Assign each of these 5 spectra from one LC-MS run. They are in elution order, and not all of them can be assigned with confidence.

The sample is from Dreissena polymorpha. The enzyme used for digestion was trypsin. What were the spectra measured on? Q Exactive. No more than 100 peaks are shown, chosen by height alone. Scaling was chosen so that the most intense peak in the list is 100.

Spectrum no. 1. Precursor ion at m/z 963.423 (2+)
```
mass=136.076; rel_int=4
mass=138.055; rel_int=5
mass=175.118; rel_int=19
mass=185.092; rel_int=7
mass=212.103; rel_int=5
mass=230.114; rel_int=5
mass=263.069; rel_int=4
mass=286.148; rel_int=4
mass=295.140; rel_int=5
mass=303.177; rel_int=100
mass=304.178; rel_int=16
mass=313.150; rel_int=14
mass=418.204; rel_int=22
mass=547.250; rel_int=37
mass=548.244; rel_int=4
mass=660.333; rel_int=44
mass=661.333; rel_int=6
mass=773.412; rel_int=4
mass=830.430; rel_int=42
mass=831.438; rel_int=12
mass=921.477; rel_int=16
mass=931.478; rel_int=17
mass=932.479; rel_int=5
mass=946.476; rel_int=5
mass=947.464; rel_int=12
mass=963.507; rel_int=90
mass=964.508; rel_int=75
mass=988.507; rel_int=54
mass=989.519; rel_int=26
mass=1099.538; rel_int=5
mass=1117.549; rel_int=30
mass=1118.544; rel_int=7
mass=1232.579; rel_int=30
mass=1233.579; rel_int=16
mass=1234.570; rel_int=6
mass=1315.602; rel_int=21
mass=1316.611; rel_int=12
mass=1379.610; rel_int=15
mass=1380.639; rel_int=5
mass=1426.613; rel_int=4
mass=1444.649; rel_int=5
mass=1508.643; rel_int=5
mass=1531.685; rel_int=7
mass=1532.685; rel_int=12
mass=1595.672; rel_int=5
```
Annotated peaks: no assignments
Ranked matches: unassigned

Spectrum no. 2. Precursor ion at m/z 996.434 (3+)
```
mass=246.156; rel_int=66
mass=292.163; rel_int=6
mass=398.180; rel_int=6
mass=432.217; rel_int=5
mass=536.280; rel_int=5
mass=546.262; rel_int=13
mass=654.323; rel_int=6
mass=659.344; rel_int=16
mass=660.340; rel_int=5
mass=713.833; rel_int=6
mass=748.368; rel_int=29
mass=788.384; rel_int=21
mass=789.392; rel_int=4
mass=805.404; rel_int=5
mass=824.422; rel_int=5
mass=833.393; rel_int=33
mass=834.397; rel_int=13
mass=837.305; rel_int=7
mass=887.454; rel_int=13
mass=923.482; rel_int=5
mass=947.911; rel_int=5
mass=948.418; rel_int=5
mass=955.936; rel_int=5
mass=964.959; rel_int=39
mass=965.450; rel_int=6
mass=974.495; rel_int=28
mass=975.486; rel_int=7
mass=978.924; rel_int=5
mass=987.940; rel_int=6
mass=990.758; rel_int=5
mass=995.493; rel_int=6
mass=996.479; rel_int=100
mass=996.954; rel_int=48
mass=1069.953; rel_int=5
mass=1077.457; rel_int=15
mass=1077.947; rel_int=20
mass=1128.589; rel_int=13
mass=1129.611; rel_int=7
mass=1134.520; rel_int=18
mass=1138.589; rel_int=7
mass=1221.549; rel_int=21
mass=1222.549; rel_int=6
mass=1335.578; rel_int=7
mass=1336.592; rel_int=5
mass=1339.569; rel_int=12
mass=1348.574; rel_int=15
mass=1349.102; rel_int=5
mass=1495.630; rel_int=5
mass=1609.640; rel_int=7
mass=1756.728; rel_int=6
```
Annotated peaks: 246.156 -> y2, 432.217 -> y4, 546.262 -> y5, 659.344 -> y6, 788.384 -> y7, 887.454 -> y8, 974.495 -> y9, 1134.520 -> y10, 1221.549 -> y11, 1335.578 -> y12, 1495.630 -> y13, 1609.640 -> y14, 1756.728 -> y15, 1077.457 -> y18(2+), 292.163 -> b2, 833.393 -> b7, 1339.569 -> y23-NH3(2+), 398.180 -> HPY internal, 789.392 -> y7 isotope, 834.397 -> b7 isotope, 1222.549 -> y11 isotope, 1336.592 -> y12 isotope
Ranked matches:
1) YKGEAFHPYHFNC[Carbamidomethyl]NSC[Carbamidomethyl]SVELNADAR selected as M+1 (90%)
2) YKGEAFHPYHFN[Deamidated]C[Carbamidomethyl]NSC[Carbamidomethyl]SVELNADAR (10%)
The 1 Da shift has two readings: isotope or deamidation.

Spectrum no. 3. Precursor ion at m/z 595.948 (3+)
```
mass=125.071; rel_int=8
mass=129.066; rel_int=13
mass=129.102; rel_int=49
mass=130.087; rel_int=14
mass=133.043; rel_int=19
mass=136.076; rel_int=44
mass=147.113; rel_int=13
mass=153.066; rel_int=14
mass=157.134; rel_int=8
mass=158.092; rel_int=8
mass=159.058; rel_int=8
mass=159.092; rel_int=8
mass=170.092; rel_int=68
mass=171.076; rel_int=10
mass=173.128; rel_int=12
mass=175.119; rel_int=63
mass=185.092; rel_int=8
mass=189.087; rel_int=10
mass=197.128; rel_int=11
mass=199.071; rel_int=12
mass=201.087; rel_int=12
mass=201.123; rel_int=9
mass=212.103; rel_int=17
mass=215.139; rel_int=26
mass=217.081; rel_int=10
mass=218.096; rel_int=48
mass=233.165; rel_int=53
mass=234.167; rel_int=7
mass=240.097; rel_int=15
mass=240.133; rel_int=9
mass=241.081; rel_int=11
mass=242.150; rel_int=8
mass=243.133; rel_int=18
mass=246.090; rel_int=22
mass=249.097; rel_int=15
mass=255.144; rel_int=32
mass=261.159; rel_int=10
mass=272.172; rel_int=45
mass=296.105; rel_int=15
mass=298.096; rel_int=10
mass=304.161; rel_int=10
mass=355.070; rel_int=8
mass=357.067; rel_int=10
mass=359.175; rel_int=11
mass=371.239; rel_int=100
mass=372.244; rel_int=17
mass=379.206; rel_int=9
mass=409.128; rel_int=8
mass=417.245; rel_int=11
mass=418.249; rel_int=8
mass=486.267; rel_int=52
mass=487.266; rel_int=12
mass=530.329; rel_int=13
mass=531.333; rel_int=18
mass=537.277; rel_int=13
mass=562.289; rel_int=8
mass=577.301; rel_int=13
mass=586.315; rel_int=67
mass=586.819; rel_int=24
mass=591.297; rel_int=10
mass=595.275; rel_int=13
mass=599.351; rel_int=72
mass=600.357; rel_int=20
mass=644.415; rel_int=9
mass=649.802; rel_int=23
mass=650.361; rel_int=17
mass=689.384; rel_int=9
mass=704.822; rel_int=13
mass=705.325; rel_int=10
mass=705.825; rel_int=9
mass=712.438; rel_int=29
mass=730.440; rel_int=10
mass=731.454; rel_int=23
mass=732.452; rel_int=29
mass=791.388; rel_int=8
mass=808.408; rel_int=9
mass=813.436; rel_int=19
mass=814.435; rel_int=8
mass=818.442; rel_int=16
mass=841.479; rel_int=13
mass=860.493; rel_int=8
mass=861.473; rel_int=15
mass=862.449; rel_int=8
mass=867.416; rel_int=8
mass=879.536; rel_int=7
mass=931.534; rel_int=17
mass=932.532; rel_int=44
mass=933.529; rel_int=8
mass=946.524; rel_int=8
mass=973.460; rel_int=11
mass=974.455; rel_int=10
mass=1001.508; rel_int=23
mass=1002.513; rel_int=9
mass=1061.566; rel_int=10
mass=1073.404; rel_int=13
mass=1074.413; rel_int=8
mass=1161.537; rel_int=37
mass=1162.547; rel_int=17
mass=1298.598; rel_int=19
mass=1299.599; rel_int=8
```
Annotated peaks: 175.119 -> y1, 272.172 -> y2, 371.239 -> y3, 486.267 -> y4, 599.351 -> y5, 712.438 -> y6, 841.479 -> y7, 1001.508 -> y8, 1161.537 -> y9, 1298.598 -> y10, 649.802 -> y10(2+), 246.090 -> b2, 359.175 -> b3, 1073.404 -> b8, 158.092 -> y1-NH3, 255.144 -> y2-NH3, 704.822 -> y11-H2O(2+), 218.096 -> a2, 379.206 -> IQH internal, 133.043 -> C(cam) immonium, 372.244 -> y3 isotope, 487.266 -> y4 isotope, 600.357 -> y5 isotope, 705.325 -> y11-H2O(2+) isotope, 705.825 -> y11-H2O(2+) 2nd isotope, 1002.513 -> y8 isotope, 1074.413 -> b8 isotope, 1162.547 -> y9 isotope, 1299.599 -> y10 isotope
Ranked matches:
1) NMIQHC[Carbamidomethyl]C[Carbamidomethyl]EILDVPR selected as M+1 (50%)
2) NMIQHC[Carbamidomethyl]C[Carbamidomethyl]EIIDVPR selected as M+1 (50%)
I/L variants: identical fragment masses.

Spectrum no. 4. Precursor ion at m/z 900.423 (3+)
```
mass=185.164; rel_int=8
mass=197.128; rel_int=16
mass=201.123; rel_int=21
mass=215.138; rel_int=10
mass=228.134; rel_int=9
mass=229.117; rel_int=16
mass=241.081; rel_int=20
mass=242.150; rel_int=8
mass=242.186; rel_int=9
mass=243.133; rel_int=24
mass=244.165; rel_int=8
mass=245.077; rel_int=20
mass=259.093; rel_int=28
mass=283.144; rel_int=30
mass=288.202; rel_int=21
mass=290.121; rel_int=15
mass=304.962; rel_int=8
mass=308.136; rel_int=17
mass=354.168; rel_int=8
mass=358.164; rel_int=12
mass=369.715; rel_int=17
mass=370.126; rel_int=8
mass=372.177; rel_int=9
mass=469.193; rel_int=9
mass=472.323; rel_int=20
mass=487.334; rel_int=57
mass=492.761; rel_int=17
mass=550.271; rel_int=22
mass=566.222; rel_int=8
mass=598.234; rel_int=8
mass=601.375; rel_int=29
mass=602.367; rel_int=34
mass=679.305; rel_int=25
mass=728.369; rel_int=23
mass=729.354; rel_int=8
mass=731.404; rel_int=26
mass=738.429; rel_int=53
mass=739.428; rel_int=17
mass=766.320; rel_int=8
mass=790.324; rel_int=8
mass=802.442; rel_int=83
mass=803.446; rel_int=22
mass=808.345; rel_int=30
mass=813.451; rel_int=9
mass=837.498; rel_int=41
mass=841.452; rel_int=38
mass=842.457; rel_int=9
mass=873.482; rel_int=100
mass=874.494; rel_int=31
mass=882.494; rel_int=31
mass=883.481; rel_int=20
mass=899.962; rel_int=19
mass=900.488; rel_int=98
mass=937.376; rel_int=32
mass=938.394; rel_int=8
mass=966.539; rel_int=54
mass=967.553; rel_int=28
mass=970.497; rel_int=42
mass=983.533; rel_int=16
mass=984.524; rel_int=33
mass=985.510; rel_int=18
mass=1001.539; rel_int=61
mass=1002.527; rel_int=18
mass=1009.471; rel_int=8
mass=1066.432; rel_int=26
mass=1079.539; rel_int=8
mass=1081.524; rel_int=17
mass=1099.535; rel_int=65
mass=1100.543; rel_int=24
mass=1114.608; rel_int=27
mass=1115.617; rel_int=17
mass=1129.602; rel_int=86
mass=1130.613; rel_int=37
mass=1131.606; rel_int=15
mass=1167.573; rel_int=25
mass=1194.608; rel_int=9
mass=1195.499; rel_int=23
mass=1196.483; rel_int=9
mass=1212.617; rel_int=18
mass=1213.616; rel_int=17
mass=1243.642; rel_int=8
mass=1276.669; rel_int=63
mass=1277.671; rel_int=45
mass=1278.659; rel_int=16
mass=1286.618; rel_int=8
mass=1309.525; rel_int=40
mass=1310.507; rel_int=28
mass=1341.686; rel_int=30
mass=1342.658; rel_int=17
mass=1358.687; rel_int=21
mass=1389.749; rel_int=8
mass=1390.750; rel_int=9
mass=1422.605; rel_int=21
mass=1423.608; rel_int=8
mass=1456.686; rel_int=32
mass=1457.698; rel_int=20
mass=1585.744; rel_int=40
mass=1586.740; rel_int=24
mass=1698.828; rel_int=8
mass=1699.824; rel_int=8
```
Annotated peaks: 472.323 -> y4, 601.375 -> y5, 738.429 -> y6, 369.715 -> y6(2+), 837.498 -> y7, 966.539 -> y8, 1129.602 -> y9, 1276.669 -> y10, 1389.749 -> y11, 938.394 -> b7, 1196.483 -> b9, 1310.507 -> b10, 354.168 -> EEI-H2O internal, 372.177 -> EEI internal, 739.428 -> y6 isotope, 1130.613 -> y9 isotope, 1131.606 -> y9 2nd isotope, 1277.671 -> y10 isotope, 1390.750 -> y11 isotope
Ranked matches:
1) [Carbamyl]-HQEEIEEEENLFYEVHEVVVR (55%)

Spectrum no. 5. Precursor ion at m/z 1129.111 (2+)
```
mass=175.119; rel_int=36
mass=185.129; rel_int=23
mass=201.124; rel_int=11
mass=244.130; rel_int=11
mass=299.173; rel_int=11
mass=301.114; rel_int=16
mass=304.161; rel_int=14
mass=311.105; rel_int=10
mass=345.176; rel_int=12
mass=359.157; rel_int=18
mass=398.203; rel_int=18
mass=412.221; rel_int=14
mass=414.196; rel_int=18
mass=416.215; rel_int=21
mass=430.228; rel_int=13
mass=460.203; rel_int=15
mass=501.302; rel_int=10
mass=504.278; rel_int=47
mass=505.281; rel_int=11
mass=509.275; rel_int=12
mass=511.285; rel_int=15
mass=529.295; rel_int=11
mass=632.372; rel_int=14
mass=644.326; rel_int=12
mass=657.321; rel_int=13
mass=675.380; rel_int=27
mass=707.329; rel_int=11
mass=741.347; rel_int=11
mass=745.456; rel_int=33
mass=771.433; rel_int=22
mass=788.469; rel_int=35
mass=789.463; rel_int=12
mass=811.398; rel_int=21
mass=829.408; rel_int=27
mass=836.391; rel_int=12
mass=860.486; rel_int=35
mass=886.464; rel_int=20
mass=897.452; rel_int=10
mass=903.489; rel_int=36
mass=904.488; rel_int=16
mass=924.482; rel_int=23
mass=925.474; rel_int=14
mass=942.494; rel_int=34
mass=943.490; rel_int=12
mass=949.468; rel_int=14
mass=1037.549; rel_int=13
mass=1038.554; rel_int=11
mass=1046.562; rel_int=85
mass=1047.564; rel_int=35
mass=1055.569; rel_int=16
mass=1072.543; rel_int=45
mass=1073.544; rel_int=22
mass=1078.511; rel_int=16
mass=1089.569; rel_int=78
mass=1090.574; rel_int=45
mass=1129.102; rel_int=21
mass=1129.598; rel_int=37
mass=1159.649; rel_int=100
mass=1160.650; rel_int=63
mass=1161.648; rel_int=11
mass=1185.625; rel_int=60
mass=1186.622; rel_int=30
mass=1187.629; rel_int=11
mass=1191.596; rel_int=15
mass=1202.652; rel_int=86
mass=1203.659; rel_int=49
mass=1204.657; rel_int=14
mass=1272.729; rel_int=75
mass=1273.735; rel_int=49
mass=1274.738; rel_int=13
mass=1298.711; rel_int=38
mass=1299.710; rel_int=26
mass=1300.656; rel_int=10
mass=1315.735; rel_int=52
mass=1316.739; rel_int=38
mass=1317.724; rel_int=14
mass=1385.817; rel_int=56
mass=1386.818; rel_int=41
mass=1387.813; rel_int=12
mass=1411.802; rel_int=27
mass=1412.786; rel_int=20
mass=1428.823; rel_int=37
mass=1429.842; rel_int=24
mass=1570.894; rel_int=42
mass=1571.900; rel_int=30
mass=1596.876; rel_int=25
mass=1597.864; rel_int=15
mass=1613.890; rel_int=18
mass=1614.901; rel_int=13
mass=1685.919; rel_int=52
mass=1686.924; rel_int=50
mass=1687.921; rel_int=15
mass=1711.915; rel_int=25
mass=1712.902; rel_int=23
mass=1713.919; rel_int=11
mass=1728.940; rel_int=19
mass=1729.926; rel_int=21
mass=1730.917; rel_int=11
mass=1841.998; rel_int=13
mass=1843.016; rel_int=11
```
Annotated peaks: 175.119 -> y1, 304.161 -> y2, 504.278 -> y4, 675.380 -> y5, 788.469 -> y6, 903.489 -> y7, 1089.569 -> y8, 1202.652 -> y9, 1315.735 -> y10, 1428.823 -> y11, 1613.890 -> y13, 1728.940 -> y14, 185.129 -> b2, 430.228 -> b5, 529.295 -> b6, 644.326 -> b7, 829.408 -> b9, 942.494 -> b10, 1055.569 -> b11, 771.433 -> y6-NH3, 886.464 -> y7-NH3, 1072.543 -> y8-NH3, 1185.625 -> y9-NH3, 1298.711 -> y10-NH3, 1411.802 -> y11-NH3, 1596.876 -> y13-NH3, 1711.915 -> y14-NH3, 412.221 -> b5-H2O, 511.285 -> b6-H2O, 811.398 -> b9-H2O, 924.482 -> b10-H2O, 925.474 -> b10-NH3, 1037.549 -> b11-H2O, 501.302 -> a6, 201.124 -> SL internal, 244.130 -> SGV internal, 299.173 -> GQL internal, 301.114 -> DGQ internal, 345.176 -> TSGV internal, 359.157 -> SGVD internal, 414.196 -> DGQL internal, 505.281 -> y4 isotope, 904.488 -> y7 isotope, 943.490 -> b10 isotope, 1038.554 -> b11-H2O isotope, 1073.544 -> y8-NH3 isotope, 1090.574 -> y8 isotope, 1186.622 -> y9-NH3 isotope, 1187.629 -> y9-NH3 2nd isotope, 1203.659 -> y9 isotope, 1204.657 -> y9 2nd isotope, 1299.710 -> y10-NH3 isotope, 1316.739 -> y10 isotope, 1614.901 -> y13 isotope
Ranked matches:
1) IATSGVDGQLIIWDIK[Carbamyl]SLER (90%)